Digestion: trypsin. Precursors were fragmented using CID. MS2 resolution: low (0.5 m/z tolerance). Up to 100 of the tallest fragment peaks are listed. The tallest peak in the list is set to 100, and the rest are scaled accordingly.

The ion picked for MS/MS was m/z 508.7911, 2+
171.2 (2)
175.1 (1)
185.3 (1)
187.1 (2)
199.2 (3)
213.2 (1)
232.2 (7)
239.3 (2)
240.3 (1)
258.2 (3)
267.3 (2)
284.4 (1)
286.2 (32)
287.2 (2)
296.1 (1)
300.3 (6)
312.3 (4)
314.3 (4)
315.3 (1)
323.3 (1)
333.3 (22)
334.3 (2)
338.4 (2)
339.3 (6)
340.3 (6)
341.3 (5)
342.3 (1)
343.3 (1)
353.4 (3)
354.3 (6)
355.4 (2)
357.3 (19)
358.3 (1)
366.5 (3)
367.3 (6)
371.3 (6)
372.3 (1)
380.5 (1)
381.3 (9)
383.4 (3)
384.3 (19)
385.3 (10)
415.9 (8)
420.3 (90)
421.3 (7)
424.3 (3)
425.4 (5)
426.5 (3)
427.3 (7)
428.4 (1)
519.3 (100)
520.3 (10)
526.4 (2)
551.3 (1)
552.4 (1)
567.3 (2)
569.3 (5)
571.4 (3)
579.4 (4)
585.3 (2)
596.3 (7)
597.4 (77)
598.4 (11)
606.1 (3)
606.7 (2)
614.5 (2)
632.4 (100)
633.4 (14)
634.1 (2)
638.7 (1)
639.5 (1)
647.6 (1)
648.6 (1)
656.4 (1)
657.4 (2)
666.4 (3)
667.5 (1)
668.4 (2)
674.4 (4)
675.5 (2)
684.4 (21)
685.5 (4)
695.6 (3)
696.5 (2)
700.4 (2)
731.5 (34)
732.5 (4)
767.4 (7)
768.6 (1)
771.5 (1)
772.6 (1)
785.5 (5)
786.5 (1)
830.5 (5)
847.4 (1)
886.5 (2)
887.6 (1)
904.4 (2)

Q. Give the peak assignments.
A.
ion	m/z
y2	232.2
y3	333.3
y4	420.3
y5	519.3
y6	632.4
y7	731.5
y8	830.5
y8²⁺	415.9
b3	286.2
b4	385.3
b6	597.4
b7	684.4
b8	785.5
y6-H2O	614.5
b4-H2O	367.3
b6-H2O	579.4
b7-H2O	666.4
b8-H2O	767.4
a3	258.2
a4 or y7-H2O²⁺	357.3
y4+i	421.3
y5+i	520.3
b6+i	598.4
y6+i	633.4
b7-H2O+i	667.5
b7+i	685.5
y7+i	732.5
b8+i	786.5

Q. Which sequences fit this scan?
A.
1) ADVVLVSTGR: 99%

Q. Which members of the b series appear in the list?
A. b3, b4, b6, b7 and b8.

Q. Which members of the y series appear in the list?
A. y2, y3, y4, y5, y6, y7 and y8.

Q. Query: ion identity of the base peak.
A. The ion y6 accounts for m/z 632.4: the last 6 residues (LVSTGR), charge 1+.